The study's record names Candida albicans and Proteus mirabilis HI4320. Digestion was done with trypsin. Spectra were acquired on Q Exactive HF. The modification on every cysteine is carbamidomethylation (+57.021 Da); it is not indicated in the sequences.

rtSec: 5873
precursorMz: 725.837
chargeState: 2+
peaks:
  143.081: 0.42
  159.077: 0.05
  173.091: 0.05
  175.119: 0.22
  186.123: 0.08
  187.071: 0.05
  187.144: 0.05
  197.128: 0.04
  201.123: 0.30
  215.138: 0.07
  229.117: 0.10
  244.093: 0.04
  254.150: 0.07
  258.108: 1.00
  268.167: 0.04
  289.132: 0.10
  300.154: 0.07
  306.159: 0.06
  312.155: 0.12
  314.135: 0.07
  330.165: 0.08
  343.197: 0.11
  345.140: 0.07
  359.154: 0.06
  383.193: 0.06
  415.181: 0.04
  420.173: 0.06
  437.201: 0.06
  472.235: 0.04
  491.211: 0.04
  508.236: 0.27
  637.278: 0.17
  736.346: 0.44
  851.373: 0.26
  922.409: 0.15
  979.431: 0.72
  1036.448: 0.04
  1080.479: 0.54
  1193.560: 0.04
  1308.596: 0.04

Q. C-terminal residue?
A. Arginine, written R.

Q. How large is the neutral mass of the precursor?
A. 1449.659 Da, which is the difference m/z − 1.00728 multiplied by 2.

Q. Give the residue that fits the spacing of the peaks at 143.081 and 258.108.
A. The separation is 115.027, consistent with aspartate (D) at residue mass 115.027.

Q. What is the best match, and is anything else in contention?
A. AADLTGADVEAMMR
Assignment confidence: high

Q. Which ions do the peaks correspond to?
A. b3 (258.11), y9 (979.43), y10 (1080.48), y6 (736.35), b2 (143.08), int. DL-CO (201.12), y4 (508.24), y7 (851.37), y1 (175.12), y5 (637.28), y8 (922.41), int. DLT-H2O (312.16), int. LTGA (343.20), y2-NH3 (289.13), int. DL (229.12), int. DLT (330.17), int. ADL (300.15), int. LT (215.14), int. TGAD (345.14), y2 (306.16), y3 (437.20), y3-NH3 (420.17), int. LT-CO (187.14), int. AD (187.07), int. TG (159.08), int. LT-H2O (197.13), y12 (1308.60), int. GAD (244.09), int. ADVE (415.18), y4-NH3 (491.21), b5 (472.24), y11 (1193.56)

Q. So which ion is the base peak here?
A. Peak m/z 258.108 -> b3: the first 3 residues (AAD), charge 1+.

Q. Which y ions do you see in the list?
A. y1, y2, y3, y4, y5, y6, y7, y8, y9, y10, y11 and y12.